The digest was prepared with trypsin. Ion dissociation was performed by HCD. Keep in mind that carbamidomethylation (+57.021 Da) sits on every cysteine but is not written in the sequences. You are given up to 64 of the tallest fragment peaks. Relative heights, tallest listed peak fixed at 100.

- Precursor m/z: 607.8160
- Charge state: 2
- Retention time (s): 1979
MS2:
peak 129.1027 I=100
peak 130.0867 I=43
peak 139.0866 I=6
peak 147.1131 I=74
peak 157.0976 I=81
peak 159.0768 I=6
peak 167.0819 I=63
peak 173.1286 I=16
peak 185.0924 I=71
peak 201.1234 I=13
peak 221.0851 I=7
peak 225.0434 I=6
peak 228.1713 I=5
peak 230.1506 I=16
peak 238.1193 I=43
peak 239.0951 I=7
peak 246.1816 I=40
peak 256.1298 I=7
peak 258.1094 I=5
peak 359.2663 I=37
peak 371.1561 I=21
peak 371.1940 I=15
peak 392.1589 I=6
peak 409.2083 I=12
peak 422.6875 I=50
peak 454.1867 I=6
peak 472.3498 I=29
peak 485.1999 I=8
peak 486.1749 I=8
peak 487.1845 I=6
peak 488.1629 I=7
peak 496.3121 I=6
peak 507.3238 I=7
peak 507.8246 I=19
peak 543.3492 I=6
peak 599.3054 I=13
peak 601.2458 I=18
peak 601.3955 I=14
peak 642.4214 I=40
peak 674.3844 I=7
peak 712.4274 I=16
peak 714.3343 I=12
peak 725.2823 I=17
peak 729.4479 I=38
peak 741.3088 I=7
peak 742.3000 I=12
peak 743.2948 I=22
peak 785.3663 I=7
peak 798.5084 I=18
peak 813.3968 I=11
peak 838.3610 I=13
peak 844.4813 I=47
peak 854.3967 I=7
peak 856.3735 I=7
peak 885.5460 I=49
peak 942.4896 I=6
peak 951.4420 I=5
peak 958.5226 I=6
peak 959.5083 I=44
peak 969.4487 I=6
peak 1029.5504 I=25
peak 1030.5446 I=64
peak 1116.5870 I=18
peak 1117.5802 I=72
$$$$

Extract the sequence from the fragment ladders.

The neutral mass of the precursor (m/z 607.8160, 2+) is 1213.617 Da.

y ladder from the C-terminus, baseline water + proton = 19.018:
y1 147.1131: +128.0953 = K
y2 246.1816: +99.0685 = V
y3 359.2663: +113.0847 = L/I
y4 472.3498: +113.0835 = L/I
y5 601.3955: +129.0457 = E
y6 729.4479: +128.0524 = Q
y7 844.4813: +115.0334 = D
y8 959.5083: +115.0270 = a gap consistent with D
y9 1030.5446: +71.0363 = A
y10 1117.5802: +87.0356 = S
Step from the last y ion to MH+: 97.04 = P

In the b series, reading runs from the N-terminus and begins at a proton (1.007):
b2 185.0924: +184.0851 = possibly P + S (order not shown)
b3 256.1298: +71.0374 = A
b4 371.1561: +115.0263 = a gap consistent with D
b? 743.2948: +372.1387 = a gap consistent with W + W
b? 856.3735: +113.0787 = L/I
b? 969.4487: +113.0752 = L/I
Remainder from the last b ion to MH+ minus water: 227.17 = possibly K + V (order not shown)

Sequence with mass gaps: PSA[gap 115.0263]DQELLVK. Leu and Ile weigh the same, so both are written L.

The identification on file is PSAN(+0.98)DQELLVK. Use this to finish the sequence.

N(+0.98) weighs 115.027, for the gap of 115.0263.
Calculated mass 1213.619 Da; observed 1213.617 Da.

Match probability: 99%
Identified fragments: 147.11 [y1], 246.18 [y2], 359.27 [y3], 472.35 [y4], 601.40 [y5], 729.45 [y6], 844.48 [y7], 959.51 [y8], 1030.54 [y9], 1117.58 [y10], 185.09 [b2], 256.13 [b3], 371.16 [b4], 743.29 [b7], 856.37 [b8], 969.45 [b9], 129.10 [y1-H2O], 130.09 [y1-NH3], 228.17 [y2-H2O], 712.43 [y6-NH3], 942.49 [y8-NH3], 167.08 [b2-H2O], 238.12 [b3-H2O], 725.28 [b7-H2O], 838.36 [b8-H2O], 951.44 [b9-H2O], 157.10 [a2], 599.31 [precursor-NH3++], 159.08 [internal SA], 258.11 [internal QE], 371.19 [internal QEL], 488.16 [internal N(+0.98)DQE]